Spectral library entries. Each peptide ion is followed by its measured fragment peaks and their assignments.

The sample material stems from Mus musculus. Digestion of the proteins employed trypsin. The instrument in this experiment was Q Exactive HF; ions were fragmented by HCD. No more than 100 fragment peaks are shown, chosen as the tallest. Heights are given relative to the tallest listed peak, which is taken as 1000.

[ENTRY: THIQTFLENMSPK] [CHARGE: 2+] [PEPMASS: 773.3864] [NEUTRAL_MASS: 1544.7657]
|m/z|Height|Annotation|
|:-:|:-:|:-:|
|120.081|196|imm(F)|
|122.071|43||
|129.065|30||
|129.102|210|y1-H2O|
|130.086|79|y1-NH3|
|136.075|236||
|141.102|31||
|147.076|84||
|147.113|169|y1|
|155.081|31||
|157.097|41||
|157.133|32||
|159.092|44||
|166.061|77||
|167.093|140||
|169.097|95||
|169.133|103||
|173.092|43||
|175.119|151||
|181.060|29||
|185.164|305||
|191.084|44||
|195.087|239||
|197.128|108||
|198.086|37||
|199.179|81||
|200.139|102||
|201.122|39||
|211.118|45|a2|
|212.102|37||
|213.159|217||
|214.118|35||
|215.138|40||
|216.098|74||
|219.079|46||
|221.103|35|b2-H2O|
|222.006|46||
|222.032|37||
|222.087|143||
|223.153|74||
|225.098|31||
|226.081|42||
|226.153|41|y2-H2O|
|227.175|82||
|228.134|33||
|234.145|74||
|239.113|1000|b2|
|240.095|74||
|242.148|76||
|243.109|34||
|243.133|79||
|244.165|281|y2|
|251.150|40||
|258.108|102||
|269.123|31||
|272.159|47||
|276.165|114||
|297.118|84||
|311.172|171||
|314.145|78||
|331.191|59||
|334.182|35||
|342.203|40||
|343.197|40|internal IQT|
|344.134|46||
|352.196|291|b3|
|371.191|73||
|381.213|123||
|382.209|40||
|446.241|29||
|470.262|33||
|472.254|39||
|480.258|45|b4|
|509.278|35||
|529.261|137||
|530.254|40||
|563.289|32|b5-H2O|
|567.258|36||
|576.278|32|y5|
|577.336|269||
|580.822|33||
|624.308|43||
|649.364|81||
|678.376|111||
|705.322|33|y6|
|722.864|38|y12^2+|
|863.459|151||
|962.507|44||
|964.506|224||
|965.484|115||
|984.485|32||
|1059.566|75||
|1066.514|97|y9|
|1077.581|91||
|1084.537|44|b9|
|1177.550|47|y10-NH3|
|1194.578|141|y10|
|1207.643|36||
|1307.660|145|y11|
|1334.695|33||
Assignment confidence: 0.99

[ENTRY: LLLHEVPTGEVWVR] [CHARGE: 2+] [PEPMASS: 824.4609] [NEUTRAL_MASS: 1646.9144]
|m/z|Height|Annotation|
|:-:|:-:|:-:|
|120.081|567||
|129.102|234||
|130.086|75||
|131.118|28||
|136.076|130||
|143.080|27||
|147.112|96||
|155.081|37||
|159.091|35|imm(W)|
|166.061|24||
|169.134|21||
|173.129|41||
|175.118|261|y1|
|178.133|26||
|181.096|20|internal PT-H2O|
|183.148|24||
|186.125|20||
|196.077|19||
|199.107|24|internal PT|
|199.180|170|a2|
|201.088|23||
|201.122|40|internal EV-CO|
|204.133|71||
|223.155|39|internal LH-CO|
|223.523|22||
|223.543|36||
|227.065|24||
|227.175|175|b2|
|229.117|31|internal EV|
|233.164|261||
|234.121|34||
|235.118|29||
|239.112|61|internal HE-CO|
|242.147|21||
|244.093|37||
|244.165|26||
|249.097|30|internal HE-H2O|
|249.156|21||
|251.149|134|internal LH|
|261.157|29||
|264.488|20||
|267.108|210|internal HE|
|304.971|26||
|313.113|22||
|315.165|86||
|329.192|222||
|332.191|85||
|348.163|161|internal HEV-H2O|
|366.175|114|internal HEV|
|380.192|202|internal LHE|
|399.186|18||
|449.322|111|a4|
|454.562|23||
|477.316|111|b4|
|479.258|77|internal LHEV|
|484.239|19|internal PTGEV|
|555.310|27||
|559.335|43|y4|
|569.239|21||
|577.251|71||
|578.365|33|a5|
|579.266|22||
|592.343|24||
|606.359|253|b5|
|628.342|78||
|654.837|89|y11^2+|
|689.366|82||
|705.428|146|b6|
|711.386|24|y12^2+|
|744.350|24||
|781.403|22||
|791.386|26||
|901.497|24||
|925.479|23|y8-H2O|
|926.488|33||
|943.495|1000|y8|
|1042.561|395|y9|
|1097.473|27||
|1153.579|32||
|1171.604|372|y10|
|1308.669|141|y11|
|1413.995|21||
Assignment confidence: 0.99

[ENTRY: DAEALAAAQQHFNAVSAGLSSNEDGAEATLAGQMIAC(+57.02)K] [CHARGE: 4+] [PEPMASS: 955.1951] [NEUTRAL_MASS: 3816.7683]
|m/z|Height|Annotation|
|:-:|:-:|:-:|
|120.081|147|imm(F)|
|129.102|339|y1-H2O|
|130.086|142|y1-NH3|
|136.075|133||
|147.112|274|y1|
|157.134|98|internal AL-CO|
|159.076|258|a2|
|169.133|114||
|171.113|80|internal AV|
|173.129|92|internal LS-CO|
|175.119|101||
|183.149|114||
|185.128|107|internal AL|
|186.088|84|internal NA|
|186.124|105||
|187.071|358|b2|
|187.144|95|internal TL-CO|
|197.128|78|internal TL-H2O|
|199.180|158||
|201.087|198|internal AE|
|201.123|85|internal LS|
|202.082|46|internal SN|
|211.144|144||
|215.138|93|internal TL|
|216.098|129|internal SAG|
|221.800|45||
|221.824|48||
|227.175|84||
|232.074|50|internal AC(+57.02)|
|244.092|80|internal NE|
|257.124|50|internal QQ|
|272.123|118|internal AEA|
|300.155|46||
|307.142|488|y2|
|316.113|459|b3|
|317.123|117||
|326.170|44||
|327.128|46||
|329.181|67|internal AVSA|
|369.139|49|b4-H2O|
|371.191|91||
|376.258|1000||
|378.179|787|y3|
|387.150|753|b4|
|455.210|45||
|458.187|122||
|472.240|100|a5|
|482.223|49|b5-H2O|
|491.261|328|y4|
|500.233|314|b5|
|526.251|47||
|529.222|88||
|533.178|45||
|553.258|80|b6-H2O|
|571.270|322|b6|
|588.258|45||
|622.300|228|y5|
|624.303|50|b7-H2O|
|642.311|198|b7|
|713.343|156|b8|
|719.836|321|b14^2+|
|750.364|95|y6|
|797.373|132||
|807.383|923|y7|
|809.377|151||
|861.381|47||
|868.406|194|b18-NH3^2+|
|878.418|916|y8|
|896.429|100||
|939.432|154||
|940.457|92||
|967.468|120||
|980.487|93||
|991.504|346|y9|
|1038.510|162||
|1039.499|93||
|1052.510|47||
|1054.497|78||
|1092.552|384|y10|
|1094.544|95||
|1107.532|152||
|1125.534|90||
|1131.073|78||
|1151.596|76||
|1163.586|305|y11|
|1165.569|46||
|1182.560|47||
|1222.611|83||
|1224.664|105||
|1225.685|100||
|1244.156|191||
|1253.600|105||
|1292.628|228|y12|
|1363.635|50||
|1366.689|83||
|1367.627|114|b13|
|1420.688|95|y14|
|1438.664|155|b14|
|1535.709|113|y15|
|1537.732|239|b15|
Assignment confidence: 0.99